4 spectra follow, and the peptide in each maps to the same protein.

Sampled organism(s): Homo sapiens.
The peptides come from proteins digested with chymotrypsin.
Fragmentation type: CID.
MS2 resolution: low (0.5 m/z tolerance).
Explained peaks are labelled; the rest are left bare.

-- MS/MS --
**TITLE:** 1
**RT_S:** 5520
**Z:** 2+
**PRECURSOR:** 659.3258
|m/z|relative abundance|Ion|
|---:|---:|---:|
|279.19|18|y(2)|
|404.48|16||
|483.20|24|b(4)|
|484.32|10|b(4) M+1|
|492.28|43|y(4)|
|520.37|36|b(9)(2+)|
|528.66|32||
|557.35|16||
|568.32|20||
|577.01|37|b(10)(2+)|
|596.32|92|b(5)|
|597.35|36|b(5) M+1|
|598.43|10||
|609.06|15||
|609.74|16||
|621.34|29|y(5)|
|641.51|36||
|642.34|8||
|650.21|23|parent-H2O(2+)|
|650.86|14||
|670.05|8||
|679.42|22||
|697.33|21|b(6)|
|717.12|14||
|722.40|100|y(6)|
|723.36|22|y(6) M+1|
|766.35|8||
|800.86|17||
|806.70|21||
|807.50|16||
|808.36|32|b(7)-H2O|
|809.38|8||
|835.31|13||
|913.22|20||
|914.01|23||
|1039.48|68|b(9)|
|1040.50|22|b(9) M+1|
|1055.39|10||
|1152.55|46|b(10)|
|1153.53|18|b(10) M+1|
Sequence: (-17.03)-QQQDITEGRLF [confident]

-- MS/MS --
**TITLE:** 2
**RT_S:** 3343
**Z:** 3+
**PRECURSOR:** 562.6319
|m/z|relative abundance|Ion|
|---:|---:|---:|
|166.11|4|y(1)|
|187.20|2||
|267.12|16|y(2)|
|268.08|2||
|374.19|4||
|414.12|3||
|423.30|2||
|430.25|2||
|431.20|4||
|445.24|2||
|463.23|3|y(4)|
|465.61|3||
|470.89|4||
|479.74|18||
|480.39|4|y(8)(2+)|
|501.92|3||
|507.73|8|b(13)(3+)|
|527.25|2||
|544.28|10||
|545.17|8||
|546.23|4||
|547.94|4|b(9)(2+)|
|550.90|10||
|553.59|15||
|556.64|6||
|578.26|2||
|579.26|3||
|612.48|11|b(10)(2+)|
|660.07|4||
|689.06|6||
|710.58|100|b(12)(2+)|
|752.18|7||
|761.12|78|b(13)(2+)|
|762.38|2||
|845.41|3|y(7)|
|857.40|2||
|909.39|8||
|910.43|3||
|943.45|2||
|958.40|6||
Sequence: RLPVTC(+57.02)NPREPVTF [confident]

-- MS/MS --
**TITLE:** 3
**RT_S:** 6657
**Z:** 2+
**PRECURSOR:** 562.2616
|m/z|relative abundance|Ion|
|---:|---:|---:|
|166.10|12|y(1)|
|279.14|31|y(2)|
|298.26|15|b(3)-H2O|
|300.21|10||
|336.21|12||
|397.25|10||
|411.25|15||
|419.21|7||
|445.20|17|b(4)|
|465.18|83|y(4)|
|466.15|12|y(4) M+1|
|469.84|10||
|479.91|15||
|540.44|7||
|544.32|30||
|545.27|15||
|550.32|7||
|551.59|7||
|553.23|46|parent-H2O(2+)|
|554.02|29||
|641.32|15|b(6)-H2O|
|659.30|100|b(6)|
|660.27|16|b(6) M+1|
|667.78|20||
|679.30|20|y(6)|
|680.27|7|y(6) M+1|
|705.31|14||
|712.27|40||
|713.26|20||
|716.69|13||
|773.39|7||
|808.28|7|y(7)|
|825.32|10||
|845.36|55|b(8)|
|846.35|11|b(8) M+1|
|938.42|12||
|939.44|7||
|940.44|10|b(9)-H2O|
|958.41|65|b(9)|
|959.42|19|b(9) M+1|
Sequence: SVEEDVGELF [confident]

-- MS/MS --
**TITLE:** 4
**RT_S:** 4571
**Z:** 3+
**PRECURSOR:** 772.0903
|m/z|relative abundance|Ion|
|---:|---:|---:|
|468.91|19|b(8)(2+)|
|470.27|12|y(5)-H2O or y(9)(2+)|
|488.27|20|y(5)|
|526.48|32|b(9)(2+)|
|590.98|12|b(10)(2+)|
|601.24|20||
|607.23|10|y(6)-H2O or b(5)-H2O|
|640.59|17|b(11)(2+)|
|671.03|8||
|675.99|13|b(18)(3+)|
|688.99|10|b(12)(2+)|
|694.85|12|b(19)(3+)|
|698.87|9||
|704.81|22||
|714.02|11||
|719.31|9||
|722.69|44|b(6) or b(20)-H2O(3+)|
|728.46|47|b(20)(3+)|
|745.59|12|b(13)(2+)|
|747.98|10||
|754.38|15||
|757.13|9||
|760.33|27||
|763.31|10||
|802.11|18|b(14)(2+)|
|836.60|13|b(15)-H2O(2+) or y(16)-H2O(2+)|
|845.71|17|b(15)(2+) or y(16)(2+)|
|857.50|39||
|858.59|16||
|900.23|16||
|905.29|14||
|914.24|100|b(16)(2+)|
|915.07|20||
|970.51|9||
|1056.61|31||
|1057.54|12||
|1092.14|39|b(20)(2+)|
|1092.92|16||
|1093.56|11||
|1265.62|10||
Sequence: RVNVRPVDDEVPILSHPTGTL [confident]

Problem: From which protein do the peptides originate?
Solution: FRAS1-related extracellular matrix protein 2 (FREM2, Q5SZK8).